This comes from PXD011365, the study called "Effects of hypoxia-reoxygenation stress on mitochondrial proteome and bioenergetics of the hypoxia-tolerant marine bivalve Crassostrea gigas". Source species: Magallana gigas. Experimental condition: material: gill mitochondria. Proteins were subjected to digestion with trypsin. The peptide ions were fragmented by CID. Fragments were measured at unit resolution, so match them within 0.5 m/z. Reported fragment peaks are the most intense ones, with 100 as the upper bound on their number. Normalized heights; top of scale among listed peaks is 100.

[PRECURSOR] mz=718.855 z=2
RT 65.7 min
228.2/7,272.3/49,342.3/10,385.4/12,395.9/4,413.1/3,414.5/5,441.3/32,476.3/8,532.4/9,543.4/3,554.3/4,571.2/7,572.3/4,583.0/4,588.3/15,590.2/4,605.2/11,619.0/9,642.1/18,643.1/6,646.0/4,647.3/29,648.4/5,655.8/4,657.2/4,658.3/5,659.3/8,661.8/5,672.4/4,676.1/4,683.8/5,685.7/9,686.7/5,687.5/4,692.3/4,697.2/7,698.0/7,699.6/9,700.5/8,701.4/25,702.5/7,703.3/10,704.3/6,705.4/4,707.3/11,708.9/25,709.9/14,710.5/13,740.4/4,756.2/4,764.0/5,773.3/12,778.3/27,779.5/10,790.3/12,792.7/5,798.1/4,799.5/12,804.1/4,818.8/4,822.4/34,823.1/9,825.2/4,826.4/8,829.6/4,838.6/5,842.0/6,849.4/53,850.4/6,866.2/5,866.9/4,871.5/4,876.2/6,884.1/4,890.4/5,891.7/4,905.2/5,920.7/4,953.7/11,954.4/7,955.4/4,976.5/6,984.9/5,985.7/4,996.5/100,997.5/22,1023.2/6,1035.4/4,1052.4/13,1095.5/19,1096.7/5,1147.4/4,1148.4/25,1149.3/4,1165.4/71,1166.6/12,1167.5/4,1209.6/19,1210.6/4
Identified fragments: b(2) (228.2), y(2) (272.3), b(3) (342.3), y(3) (385.4), b(4) (441.3), y(4) (532.4), b(5)-NH3 (571.2), b(5) (588.3), y(5) (647.3), y(5) iso1 (648.4), b(6) (659.3), b(7)-NH3 (773.3), y(6) (778.3), y(6) iso1 (779.5), b(7) (790.3), y(7) (849.4), y(7) iso1 (850.4), y(8) (996.5), y(8) iso1 (997.5), b(9)-NH3 (1035.4), b(9) (1052.4), y(9) (1095.5), y(9) iso1 (1096.7), b(10)-NH3 (1148.4), b(10)-NH3 iso1 (1149.3), b(10) (1165.4), b(10) iso1 (1166.6), y(10) (1209.6), y(10) iso1 (1210.6)
Candidates, best first: {"NLNVFAMDM[Oxidation]IPR": "99%"}
Formula: C62H101N17O18S2
Matched intensity: 55%
Bonds covered: 9 of 11
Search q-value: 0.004
Protein: NAD(P) transhydrogenase, mitochondrial (CGI_10012611, K1QU53)
Protein's organism: Magallana gigas
Measured neutral mass: 1435.695 Da